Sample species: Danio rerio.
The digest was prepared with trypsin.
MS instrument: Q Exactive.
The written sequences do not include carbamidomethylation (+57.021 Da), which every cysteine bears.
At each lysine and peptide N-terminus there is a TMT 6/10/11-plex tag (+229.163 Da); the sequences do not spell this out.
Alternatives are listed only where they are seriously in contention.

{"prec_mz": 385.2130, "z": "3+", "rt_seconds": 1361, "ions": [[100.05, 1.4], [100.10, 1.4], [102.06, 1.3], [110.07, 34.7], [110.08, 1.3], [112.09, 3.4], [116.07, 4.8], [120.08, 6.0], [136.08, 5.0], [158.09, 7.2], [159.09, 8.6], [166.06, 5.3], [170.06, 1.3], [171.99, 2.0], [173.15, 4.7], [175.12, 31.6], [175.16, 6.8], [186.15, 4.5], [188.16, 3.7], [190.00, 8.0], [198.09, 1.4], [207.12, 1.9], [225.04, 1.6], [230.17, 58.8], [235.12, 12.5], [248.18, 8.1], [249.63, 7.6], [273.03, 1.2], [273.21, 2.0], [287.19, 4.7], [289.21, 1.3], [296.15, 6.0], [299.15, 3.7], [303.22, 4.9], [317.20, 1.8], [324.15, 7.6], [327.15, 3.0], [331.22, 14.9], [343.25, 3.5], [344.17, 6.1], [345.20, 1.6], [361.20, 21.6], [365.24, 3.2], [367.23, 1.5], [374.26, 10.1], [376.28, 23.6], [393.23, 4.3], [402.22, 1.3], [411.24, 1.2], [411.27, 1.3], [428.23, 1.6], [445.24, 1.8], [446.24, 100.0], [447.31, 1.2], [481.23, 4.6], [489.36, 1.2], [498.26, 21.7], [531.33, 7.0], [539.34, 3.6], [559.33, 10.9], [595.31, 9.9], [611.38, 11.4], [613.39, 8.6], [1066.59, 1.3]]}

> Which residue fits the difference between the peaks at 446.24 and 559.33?
The gap is 113.09, which matches leucine or isoleucine (L/I), residue mass 113.08.

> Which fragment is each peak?
immonium H 110.07; immonium R-NH3 112.09; y1-NH3 158.09; immonium W 159.09; y1 175.12; PH-CO internal 207.12; intact tag 230.17; PH internal 235.12; y3^2+ 249.63; HW-CO internal 296.15; a1 303.22; HW internal 324.15; b1 331.22; y2-NH3 344.17; y2 361.20; b2-H2O 428.23; b2 446.24; y3-NH3 481.23; y3 498.26; a3 531.33; b3 559.33; y4 595.31

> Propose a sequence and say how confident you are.
TDLPHWR
Assignment confidence: 0.99

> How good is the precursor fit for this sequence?
Theoretical m/z 385.2154; mass error -6.2 ppm.

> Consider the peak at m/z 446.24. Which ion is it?
mz=446.24; ion=b2; description=the first 2 residues (TD), charge 1+

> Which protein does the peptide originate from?
Sterol 26-hydroxylase, mitochondrial (cyp27a2, A0AC58JTG1), residues 175 to 181.